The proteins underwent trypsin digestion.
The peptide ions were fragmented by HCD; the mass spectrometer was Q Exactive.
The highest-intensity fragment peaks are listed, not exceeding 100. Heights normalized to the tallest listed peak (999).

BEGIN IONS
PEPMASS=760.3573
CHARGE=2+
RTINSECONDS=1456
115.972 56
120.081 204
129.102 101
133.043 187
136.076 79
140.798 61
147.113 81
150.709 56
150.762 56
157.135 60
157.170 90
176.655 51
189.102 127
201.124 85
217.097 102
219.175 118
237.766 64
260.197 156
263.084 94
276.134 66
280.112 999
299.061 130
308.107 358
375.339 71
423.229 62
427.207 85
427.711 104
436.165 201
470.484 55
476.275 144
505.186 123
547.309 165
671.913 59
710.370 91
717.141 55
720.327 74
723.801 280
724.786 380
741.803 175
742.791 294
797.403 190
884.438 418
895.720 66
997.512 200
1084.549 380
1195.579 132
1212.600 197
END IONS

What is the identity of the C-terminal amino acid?
That is lysine (K).

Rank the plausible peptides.
1. C(+57.02)FQSLSSYASEIK - 99%

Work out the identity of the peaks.
  147.113 y(1)
  260.197 y(2)
  476.275 y(4)
  547.309 y(5)
  710.370 y(6)
  797.403 y(7)
  884.438 y(8)
  997.512 y(9)
  1084.549 y(10)
  1212.600 y(11)
  308.107 b(2)
  436.165 b(3)
  129.102 y(1)-H2O
  1195.579 y(11)-NH3
  505.186 b(4)-H2O
  133.043 a(1)
  280.112 a(2)
  201.124 int SL
  276.134 int FQ
  120.081 immonium F
  136.076 immonium Y

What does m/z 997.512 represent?
m/z 997.512 represents y(9), namely the last 9 residues (LSSYASEIK), charge 1+.